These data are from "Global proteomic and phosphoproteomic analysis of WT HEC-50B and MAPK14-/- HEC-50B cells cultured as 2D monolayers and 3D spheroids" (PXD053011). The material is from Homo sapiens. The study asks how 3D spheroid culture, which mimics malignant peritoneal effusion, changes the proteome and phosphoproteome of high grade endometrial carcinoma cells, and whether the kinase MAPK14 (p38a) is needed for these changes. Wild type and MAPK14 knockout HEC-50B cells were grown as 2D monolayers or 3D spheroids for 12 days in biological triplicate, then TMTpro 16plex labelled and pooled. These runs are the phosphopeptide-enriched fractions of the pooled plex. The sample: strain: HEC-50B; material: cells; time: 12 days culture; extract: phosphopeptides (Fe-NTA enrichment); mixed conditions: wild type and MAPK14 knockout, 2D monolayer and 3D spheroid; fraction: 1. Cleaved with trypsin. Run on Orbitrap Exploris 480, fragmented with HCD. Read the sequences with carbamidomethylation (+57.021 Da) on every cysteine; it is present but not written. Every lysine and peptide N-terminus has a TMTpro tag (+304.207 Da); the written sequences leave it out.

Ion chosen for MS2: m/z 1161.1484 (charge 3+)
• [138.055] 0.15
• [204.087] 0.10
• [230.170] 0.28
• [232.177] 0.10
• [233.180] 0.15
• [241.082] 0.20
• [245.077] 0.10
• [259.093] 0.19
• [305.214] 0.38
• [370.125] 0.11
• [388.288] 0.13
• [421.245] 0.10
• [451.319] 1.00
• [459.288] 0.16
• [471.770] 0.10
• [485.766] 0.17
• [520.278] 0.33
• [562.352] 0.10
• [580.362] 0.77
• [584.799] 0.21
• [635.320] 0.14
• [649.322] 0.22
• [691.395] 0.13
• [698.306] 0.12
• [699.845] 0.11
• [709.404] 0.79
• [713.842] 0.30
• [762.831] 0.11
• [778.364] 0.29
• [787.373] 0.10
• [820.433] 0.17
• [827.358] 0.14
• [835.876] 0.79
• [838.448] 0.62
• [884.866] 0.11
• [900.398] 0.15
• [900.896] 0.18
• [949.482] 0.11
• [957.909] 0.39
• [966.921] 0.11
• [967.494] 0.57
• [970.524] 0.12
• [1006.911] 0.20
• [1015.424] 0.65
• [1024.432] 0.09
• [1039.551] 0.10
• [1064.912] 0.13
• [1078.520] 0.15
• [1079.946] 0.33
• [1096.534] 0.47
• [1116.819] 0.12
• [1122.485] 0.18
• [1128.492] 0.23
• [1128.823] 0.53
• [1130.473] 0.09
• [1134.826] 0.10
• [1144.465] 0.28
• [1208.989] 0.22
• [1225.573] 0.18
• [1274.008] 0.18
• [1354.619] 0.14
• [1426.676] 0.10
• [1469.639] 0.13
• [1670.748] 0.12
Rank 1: PGPREES(+79.97)EEEEDEDDEEEEEEEK
Est. probability: 99%
Calculated mass: 3480.4234 Da | Cleavages seen: 16 of 22 | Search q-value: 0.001 | From protein: Protein DEK (DEK, P35659) | Position in protein: 26-48 | Observed mass: 3480.423 Da | Specificity: one end was not made by the enzyme
Identified fragments: y1+ (451.319) | y2+ (580.362) | y3+ (709.404) | y4+ (838.448) | y5+ (967.494) | y6+ (1096.534) | y7+ (1225.573) | y8+ (1354.619) | y9+ (1469.639) | b2+ (459.288) | b5++ (421.245) | b6+ (970.524) | b6++ (485.766) | b9++ (698.306) | b10++ (762.831) | b11++ (827.358) | b12++ (884.866) | y2-H2O+ (562.352) | y3-H2O+ (691.395) | y4-H2O+ (820.433) | y5-H2O+ (949.482) | y6-H2O+ (1078.520) | b7-H3PO4+ (1039.551) | b7-H3PO4++ (520.278) | b8-H3PO4++ (584.799) | b9-H3PO4++ (649.322) | b10-H3PO4+ (1426.676) | b10-H3PO4++ (713.842) | b11-H3PO4++ (778.364) | b12-H3PO4+ (1670.748) | b12-H3PO4++ (835.876) | b13-H3PO4++ (900.398) | b14-H3PO4++ (957.909) | b15-H3PO4++ (1015.424) | b16-H3PO4++ (1079.946) | b17-H3PO4++ (1144.465) | b18-H3PO4++ (1208.989) | precursor-H3PO4+++ (1128.492) | int EE-H2O (241.082) | int ED (245.077) | int EE (259.093) | intact tag (305.214) | b13-H3PO4++ isotope (900.896) | precursor-H3PO4+++ isotope (1128.823)